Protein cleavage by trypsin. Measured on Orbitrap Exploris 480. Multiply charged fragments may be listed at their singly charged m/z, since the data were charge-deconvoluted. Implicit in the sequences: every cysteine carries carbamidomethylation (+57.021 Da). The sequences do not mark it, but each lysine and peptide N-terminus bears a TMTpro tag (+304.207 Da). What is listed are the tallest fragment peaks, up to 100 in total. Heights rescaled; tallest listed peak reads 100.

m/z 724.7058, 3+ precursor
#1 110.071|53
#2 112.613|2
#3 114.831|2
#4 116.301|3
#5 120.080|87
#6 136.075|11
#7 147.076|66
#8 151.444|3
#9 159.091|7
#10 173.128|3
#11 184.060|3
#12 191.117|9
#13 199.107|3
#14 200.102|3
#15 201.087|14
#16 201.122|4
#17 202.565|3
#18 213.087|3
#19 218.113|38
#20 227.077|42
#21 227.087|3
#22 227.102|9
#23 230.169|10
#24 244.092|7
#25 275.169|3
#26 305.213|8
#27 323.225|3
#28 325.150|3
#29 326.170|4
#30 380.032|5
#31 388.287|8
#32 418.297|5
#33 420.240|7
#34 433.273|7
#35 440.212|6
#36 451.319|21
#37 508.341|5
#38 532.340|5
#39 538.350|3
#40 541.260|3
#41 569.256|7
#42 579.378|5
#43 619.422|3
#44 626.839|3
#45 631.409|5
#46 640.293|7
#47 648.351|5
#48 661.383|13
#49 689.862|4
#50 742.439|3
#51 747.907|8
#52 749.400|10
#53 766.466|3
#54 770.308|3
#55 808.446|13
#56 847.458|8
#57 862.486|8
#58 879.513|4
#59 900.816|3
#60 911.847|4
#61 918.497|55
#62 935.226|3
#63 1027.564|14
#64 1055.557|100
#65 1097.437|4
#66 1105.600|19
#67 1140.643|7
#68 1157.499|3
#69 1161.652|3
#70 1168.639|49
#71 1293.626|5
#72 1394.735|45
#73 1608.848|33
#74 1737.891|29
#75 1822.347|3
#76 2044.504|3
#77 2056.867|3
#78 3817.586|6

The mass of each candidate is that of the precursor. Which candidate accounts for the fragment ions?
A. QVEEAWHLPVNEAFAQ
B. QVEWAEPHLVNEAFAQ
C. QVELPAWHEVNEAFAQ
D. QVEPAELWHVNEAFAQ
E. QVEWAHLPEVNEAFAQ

E fits best.

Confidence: 0.99
Assignments: 110.071 immonium H, 120.080 immonium F, 147.076 y1, 159.091 immonium W, 199.107 int(PE-28), 200.102 y2-18, 201.087 y2-17, 218.113 y2, 227.102 int(PE), 244.092 int(NE), 305.213 cleaved tag, 326.170 int(PEV), 433.273 b1, 440.212 int(PEVN), 532.340 b2, 569.256 int(PEVNE), 640.293 int(PEVNEA), 661.383 b3, 847.458 b4, 918.497 b5, 1027.564 a6, 1055.557 b6, 1140.643 a7, 1168.639 b7, 1394.735 b9